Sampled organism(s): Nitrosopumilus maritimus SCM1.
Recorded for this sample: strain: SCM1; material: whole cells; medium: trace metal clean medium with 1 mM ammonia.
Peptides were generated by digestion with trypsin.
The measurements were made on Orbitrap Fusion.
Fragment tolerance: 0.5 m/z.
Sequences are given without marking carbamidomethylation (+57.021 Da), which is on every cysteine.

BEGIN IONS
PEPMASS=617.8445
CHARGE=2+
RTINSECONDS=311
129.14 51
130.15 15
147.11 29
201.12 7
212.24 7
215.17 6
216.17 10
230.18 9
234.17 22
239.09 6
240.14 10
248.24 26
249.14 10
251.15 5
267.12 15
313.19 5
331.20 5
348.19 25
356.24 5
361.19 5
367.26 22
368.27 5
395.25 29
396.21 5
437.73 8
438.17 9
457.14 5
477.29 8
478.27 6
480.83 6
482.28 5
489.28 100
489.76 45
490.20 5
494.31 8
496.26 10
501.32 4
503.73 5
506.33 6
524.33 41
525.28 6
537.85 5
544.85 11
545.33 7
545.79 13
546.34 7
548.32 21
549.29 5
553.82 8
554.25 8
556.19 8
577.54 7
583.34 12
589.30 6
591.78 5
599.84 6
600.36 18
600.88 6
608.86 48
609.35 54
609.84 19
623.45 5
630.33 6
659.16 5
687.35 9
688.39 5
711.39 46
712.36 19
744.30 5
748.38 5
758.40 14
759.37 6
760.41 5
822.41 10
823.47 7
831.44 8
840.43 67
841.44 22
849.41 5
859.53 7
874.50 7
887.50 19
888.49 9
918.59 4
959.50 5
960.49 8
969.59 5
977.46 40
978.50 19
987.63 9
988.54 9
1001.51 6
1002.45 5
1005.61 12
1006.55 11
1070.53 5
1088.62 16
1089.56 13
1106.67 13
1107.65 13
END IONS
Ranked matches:
1) KTSSAHVYITK - 0.99
PTMs: none | Calculated mass: 1233.6717 Da | Precursor error: +2.2 ppm | Explained intensity: 31% | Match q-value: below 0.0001 | Taxon: Nitrosopumilus maritimus | Neutral mass: 1233.674 Da | Residues the ladder does not order: A5-H6
Peaks accounted for: [(129.14, "y1-H2O"), (147.11, "y1"), (212.24, "b2-H2O"), (230.18, "b2"), (248.24, "y2"), (361.19, "y3"), (437.73, "b8 2+"), (506.33, "y4-H2O"), (524.33, "y4"), (525.28, "y4 iso1"), (544.85, "b10 2+ or y10-H2O 2+"), (553.82, "y10 2+"), (608.86, "precursor-H2O 2+"), (623.45, "y5"), (711.39, "b7"), (712.36, "b7 iso1"), (831.44, "y7"), (874.50, "b8"), (918.59, "y8"), (959.50, "a9"), (969.59, "b9-H2O"), (987.63, "b9"), (988.54, "y9-NH3"), (1005.61, "y9"), (1070.53, "b10-H2O"), (1088.62, "b10"), (1106.67, "y10")]